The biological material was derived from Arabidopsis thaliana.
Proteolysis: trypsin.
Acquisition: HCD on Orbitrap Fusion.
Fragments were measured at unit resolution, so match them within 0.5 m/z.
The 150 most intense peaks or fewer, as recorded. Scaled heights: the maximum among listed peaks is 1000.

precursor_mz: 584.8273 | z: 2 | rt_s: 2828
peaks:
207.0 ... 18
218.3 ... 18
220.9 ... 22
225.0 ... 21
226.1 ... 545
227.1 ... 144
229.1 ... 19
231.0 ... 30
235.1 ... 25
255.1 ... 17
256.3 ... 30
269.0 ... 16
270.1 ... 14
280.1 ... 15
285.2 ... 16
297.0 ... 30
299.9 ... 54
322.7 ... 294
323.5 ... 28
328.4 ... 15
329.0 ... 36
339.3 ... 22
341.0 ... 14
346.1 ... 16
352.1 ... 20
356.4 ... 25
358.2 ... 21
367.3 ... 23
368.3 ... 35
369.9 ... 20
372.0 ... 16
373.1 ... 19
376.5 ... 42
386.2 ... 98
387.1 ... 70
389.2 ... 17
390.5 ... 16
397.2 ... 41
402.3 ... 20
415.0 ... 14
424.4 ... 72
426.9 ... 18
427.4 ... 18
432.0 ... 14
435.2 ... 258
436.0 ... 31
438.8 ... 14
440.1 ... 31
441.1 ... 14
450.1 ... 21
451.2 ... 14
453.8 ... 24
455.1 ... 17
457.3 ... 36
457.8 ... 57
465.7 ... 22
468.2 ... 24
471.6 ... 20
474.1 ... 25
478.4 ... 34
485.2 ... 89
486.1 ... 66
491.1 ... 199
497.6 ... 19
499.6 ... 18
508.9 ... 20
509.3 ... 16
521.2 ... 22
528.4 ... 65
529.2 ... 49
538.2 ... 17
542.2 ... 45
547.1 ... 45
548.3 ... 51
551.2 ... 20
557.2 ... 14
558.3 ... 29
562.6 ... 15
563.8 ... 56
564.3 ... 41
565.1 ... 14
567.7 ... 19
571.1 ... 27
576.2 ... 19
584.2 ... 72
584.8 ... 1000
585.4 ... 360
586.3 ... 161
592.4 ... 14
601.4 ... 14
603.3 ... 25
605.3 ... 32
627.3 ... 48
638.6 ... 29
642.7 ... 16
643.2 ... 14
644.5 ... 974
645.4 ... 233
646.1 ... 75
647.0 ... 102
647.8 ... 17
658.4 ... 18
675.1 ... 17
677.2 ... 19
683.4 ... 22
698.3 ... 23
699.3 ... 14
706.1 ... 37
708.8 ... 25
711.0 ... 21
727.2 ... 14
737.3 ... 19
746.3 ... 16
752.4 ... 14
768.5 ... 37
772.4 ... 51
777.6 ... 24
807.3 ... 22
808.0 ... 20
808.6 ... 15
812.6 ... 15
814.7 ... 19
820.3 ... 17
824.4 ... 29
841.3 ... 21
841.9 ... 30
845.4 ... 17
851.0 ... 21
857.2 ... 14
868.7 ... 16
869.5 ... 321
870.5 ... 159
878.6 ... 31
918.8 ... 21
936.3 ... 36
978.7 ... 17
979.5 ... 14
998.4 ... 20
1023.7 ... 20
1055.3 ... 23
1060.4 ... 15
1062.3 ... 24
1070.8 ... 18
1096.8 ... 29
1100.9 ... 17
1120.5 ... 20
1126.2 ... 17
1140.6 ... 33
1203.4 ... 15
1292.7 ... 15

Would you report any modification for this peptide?
No modifications to list.

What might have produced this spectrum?
LGEPKPPQFR
Probability correct: 0.99

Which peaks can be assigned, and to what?
322.7 (y5^2), 397.2 (b4), 435.2 (y7^2), 450.1 (y3), 491.1 (y8-H2O^2), 605.3 (b6-NH3), 627.3 (y5-NH3), 644.5 (y5), 645.4 (y5 iso1), 772.4 (y6), 869.5 (y7), 870.5 (y7 iso1)

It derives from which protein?
NADH dehydrogenase [ubiquinone] flavoprotein 2, mitochondrial (At4g02580, O22769), residues 241 to 250; the same sequence is also encoded elsewhere (other genes: 2).

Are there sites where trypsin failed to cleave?
None.